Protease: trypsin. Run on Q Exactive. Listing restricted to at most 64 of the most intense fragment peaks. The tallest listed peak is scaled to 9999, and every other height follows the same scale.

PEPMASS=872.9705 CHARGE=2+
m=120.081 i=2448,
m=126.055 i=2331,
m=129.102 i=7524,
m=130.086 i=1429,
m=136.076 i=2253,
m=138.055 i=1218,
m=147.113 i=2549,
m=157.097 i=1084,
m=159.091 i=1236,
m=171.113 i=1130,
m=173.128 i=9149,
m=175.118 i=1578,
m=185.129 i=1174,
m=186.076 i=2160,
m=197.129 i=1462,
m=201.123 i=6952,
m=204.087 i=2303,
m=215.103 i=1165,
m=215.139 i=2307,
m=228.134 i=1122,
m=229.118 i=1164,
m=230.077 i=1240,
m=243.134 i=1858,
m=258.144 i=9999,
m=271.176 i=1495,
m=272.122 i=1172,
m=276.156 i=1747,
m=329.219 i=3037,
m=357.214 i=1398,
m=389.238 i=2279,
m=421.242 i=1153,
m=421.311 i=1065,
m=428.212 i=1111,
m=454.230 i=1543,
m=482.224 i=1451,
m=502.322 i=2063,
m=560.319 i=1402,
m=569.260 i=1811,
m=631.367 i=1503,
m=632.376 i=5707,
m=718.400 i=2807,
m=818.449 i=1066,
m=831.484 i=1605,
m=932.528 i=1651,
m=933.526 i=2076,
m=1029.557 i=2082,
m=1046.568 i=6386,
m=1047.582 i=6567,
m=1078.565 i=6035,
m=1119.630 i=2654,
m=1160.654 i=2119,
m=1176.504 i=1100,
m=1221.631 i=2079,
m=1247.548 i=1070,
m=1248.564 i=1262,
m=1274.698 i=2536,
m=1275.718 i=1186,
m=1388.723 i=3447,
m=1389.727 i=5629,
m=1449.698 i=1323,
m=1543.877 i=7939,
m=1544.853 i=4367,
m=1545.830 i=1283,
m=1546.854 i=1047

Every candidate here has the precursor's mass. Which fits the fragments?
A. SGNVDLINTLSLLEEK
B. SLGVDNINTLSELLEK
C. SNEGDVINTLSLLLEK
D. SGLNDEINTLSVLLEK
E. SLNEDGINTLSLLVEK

SLGVDNINTLSELLEK, listed as B.

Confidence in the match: confident, 99%
Peak assignments:
129.102  y1-H2O
130.086  y1-NH3
147.113  y1
173.128  a2
201.123  b2
258.144  b3
272.122  int(GVD)
276.156  y2
329.219  a4
357.214  b4
389.238  y3
454.230  b5-H2O
502.322  y4
569.260  b6-NH3
631.367  y5
718.400  y6
831.484  y7
932.528  y8
1029.557  y9-NH3
1046.568  y9
1388.723  y12
1389.727  y12 13C